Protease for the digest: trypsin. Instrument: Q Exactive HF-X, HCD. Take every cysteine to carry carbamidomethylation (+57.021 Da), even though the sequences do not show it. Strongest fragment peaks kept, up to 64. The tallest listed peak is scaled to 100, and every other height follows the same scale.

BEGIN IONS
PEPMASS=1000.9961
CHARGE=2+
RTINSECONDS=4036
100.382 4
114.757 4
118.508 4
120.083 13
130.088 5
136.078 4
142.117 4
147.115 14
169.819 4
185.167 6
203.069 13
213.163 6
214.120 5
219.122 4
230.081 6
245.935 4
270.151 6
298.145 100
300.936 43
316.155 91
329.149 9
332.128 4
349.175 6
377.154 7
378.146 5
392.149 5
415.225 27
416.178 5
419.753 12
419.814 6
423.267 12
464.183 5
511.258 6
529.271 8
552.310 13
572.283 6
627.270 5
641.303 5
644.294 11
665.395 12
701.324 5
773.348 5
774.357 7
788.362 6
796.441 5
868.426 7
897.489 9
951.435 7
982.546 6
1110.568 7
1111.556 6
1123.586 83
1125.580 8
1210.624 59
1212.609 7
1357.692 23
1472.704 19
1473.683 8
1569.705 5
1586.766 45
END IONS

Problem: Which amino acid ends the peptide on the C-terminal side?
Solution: It is lysine (K).

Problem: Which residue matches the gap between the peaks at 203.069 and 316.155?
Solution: Between the peaks lies a gap of 113.086, matching leucine or isoleucine (L/I), for which the residue mass is 113.084.

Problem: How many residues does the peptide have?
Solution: The peptide is 17 residues long.

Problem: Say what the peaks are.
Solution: y1 +K (147.115), y3 +YI (423.267), y4 +E (552.310), y5 +L (665.395), y6 +M (796.441), y7 +T (897.489), y9 +PE (1123.586), y10 +S (1210.624), y11 +F (1357.692), y13 +ND (1586.766), b2 +DS (203.069), b3 +L (316.155), b4 +V (415.225), b5 +N (529.271), b6 +D (644.294), y1-NH3 (130.088), b3-H2O (298.145), b5-H2O (511.258), b6-NH3 (627.270), internal-LV-CO (185.167), internal-LV (213.163), internal-VN (214.120), internal-ND (230.081), internal-VND (329.149), internal-NDF (377.154), internal-NDFS (464.183), internal-PETML (572.283), internal-PETMLE (701.324), immonium F (120.083), immonium Y (136.078)

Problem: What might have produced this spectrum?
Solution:
1. DSLVNDFSPETMLEYIK 0.99

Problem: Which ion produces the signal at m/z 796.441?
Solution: m/z 796.441 = y6; the last 6 residues (MLEYIK), charge 1+.

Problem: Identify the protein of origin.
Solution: DUF2479 domain-containing protein (CNY62_01450, A0A1D2KT36, Brochothrix thermosphacta), residues 122 to 138.